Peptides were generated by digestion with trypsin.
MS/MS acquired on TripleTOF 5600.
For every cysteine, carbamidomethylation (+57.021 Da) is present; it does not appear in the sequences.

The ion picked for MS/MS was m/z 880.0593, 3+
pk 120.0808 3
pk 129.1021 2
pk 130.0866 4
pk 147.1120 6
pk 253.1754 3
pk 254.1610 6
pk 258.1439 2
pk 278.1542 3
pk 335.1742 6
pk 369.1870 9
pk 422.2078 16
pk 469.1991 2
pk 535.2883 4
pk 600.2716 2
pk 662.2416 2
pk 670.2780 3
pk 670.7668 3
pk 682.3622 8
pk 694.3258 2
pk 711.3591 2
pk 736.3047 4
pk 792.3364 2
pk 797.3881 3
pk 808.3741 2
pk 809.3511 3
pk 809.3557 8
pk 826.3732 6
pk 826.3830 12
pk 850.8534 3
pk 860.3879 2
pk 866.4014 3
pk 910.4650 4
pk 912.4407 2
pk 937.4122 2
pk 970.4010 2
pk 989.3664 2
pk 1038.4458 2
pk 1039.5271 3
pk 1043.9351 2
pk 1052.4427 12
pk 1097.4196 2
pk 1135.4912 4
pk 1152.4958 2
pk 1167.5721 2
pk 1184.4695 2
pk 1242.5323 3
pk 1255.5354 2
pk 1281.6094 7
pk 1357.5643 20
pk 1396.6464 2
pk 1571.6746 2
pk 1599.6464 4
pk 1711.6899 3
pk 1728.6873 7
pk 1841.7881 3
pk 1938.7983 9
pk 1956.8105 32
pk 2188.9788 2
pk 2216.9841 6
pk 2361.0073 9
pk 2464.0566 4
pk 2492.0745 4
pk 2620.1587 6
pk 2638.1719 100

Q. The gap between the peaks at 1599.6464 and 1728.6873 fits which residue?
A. It works out to 129.0409, which fits glutamate (E) (residue mass 129.0426).

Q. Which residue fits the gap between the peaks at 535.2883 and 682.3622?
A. The distance between the peaks is 147.0739, which fits the residue mass of phenylalanine (F), 147.0684.

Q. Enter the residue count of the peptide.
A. The peptide is 22 residues long.

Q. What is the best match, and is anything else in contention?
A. RPDRGEDQCQDNQELDFISGMK
Confidence: 0.99

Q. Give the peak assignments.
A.
Imm-F 120.0808
y1-H2O 129.1021
y1-NH3 130.0866
y1 147.1120
b2 254.1610
int ISG 258.1439
y2 278.1542
y3 335.1742
b3 369.1870
y4 422.2078
y5 535.2883
b11-H2O^2 670.2780
b11-NH3^2 670.7668
y6 682.3622
b6-NH3 694.3258
b6 711.3591
b12^2 736.3047
y7 797.3881
b7-H2O 808.3741
b7-NH3 809.3557
b7 826.3830
y8 910.4650
b8-NH3 937.4122
b16-NH3^2 970.4010
y9 1039.5271
b17-NH3^2 1043.9351
b17^2 1052.4427
y19^2 1135.4912
b19^2 1152.4958
y10 1167.5721
b10 1242.5323
y11 1281.6094
b11 1357.5643
y12 1396.6464
b13 1599.6464
b14-NH3 1711.6899
b14 1728.6873
b15 1841.7881
b16-H2O 1938.7983
b16 1956.8105
a18 2188.9788
b18 2216.9841
b20 2361.0073
y21-H2O 2464.0566
b21 2492.0745
p 2638.1719

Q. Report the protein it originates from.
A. A-kinase anchoring protein 4 (AKAP4, A0A286ZWH7), residues 676 to 697.